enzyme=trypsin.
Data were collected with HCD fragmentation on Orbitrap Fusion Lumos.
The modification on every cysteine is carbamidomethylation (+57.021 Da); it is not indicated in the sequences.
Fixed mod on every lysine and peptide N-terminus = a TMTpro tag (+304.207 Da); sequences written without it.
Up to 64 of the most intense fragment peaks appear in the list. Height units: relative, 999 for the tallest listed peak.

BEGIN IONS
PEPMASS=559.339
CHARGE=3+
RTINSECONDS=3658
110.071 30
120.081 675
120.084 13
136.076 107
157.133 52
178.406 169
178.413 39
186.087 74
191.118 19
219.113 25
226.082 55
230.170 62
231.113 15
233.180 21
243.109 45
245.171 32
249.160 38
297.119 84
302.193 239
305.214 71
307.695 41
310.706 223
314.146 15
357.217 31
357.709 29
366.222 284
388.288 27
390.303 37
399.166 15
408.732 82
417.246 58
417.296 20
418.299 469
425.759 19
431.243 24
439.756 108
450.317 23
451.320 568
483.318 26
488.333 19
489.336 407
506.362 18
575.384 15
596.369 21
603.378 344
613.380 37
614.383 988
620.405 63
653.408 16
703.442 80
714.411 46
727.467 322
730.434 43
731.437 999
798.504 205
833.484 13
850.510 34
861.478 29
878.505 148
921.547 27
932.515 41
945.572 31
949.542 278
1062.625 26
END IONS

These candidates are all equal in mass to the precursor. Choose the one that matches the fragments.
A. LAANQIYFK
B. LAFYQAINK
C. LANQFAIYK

C fits best. Matched b and y ions by option: 3 for A, 3 for B and 13 for C.

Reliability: very high, 99%
Interpreted peaks: 120.08 is immonium F | 136.08 is immonium Y | 186.09 is AN internal | 191.12 is FA-CO internal | 219.11 is FA internal | 243.11 is NQ internal | 305.21 is tag ion | 307.70 is y2 2+ | 314.15 is ANQ internal | 390.30 is a1 | 418.30 is b1 | 451.32 is y1 | 489.34 is b2 | 575.38 is a3 | 596.37 is y2-H2O | 603.38 is b3 | 614.38 is y2 | 703.44 is a4 | 714.41 is b4-NH3 | 727.47 is y3 | 731.44 is b4 | 798.50 is y4 | 850.51 is a5 | 861.48 is b5-NH3 | 878.51 is b5 | 921.55 is a6 | 932.52 is b6-NH3 | 945.57 is y5 | 949.54 is b6 | 1062.63 is b7